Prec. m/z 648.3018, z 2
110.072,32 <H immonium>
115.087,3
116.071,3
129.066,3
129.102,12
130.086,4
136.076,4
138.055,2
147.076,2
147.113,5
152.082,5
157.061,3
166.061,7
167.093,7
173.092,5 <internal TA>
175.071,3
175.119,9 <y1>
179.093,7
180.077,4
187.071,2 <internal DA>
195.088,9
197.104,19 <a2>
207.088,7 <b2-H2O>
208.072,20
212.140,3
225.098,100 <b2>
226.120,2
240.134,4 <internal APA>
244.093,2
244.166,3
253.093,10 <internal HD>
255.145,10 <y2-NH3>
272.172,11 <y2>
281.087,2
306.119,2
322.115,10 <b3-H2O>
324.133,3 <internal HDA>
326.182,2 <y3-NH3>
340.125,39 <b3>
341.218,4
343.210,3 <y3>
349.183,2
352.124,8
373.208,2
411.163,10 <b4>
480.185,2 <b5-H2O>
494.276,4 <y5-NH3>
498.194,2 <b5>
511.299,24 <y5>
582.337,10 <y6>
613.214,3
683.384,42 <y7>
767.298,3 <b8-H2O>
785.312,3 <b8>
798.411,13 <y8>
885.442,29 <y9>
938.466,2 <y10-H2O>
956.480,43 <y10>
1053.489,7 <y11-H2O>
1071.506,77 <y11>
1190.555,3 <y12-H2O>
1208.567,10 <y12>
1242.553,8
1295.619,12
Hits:
1) SHDASDTAPAAPR 0.99
Mods: none
Precursor error: -0.9 ppm
Backbone bonds with an ion: 11 of 12
Order not fixed by the main ion series: P9-A10

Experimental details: Organisms in this study: Spodoptera frugiperda and Trichoplusia ni. Experimental condition: strain: Sf21; material: cells; extract: tryptic peptides, high pH reversed-phase prefractionated; method: MaxQuant Andromeda peak list, HCD FTMS. Enzyme used for proteolysis: trypsin. Where isotope peaks gave a fragment's charge, it was converted to its singly charged m/z.